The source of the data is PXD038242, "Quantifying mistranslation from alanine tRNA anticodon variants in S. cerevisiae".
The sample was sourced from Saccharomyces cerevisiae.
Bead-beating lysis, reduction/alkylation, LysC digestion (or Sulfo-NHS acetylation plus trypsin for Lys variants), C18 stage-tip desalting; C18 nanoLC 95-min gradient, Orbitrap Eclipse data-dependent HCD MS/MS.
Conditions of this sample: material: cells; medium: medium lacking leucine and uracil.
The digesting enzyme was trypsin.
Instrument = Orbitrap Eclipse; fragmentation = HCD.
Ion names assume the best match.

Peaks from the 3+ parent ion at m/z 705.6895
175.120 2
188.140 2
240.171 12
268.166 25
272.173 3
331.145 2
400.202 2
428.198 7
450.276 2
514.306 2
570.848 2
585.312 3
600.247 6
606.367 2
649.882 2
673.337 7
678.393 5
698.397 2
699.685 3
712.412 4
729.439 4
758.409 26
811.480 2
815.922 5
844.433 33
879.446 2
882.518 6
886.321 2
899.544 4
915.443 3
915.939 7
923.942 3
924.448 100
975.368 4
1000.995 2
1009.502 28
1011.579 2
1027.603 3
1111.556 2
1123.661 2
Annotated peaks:
y17++: 924.448
y16++: 844.433
y18++: 1009.502
y14++: 758.409
b2: 268.166
a2: 240.171
y18+++: 673.337
b3: 428.198
y17-NH3++: 915.939
y8-NH3: 882.518
b5: 600.247
y15++: 815.922
y13++: 678.393
y6-NH3: 712.412
y6: 729.439
y8: 899.544
b9: 975.368
y2: 272.173
y17-H2O++: 915.443
p-H2O+++: 699.685
y9: 1027.603
y9++: 514.306
y11++: 606.367
y8++: 450.276
b8-H2O: 886.321
a3: 400.202
y10++: 570.848
y1: 175.120
y12++: 649.882
y18-NH3++: 1000.995
y10-NH3: 1123.661
internal K[+42.0106]C[+57.0215]: 331.145
Candidates:
- PK[+42.0106]C[+57.0215]GDC[+57.0215]GSALQGISTLRPR (almost certain, 99%)
Modifications: acetylation on K2, carbamidomethylation on C3 and carbamidomethylation on C6
Chemical formula: C86H147N29O29S2
Calculated mass: 2114.0361 Da
Bonds covered: 14 of 18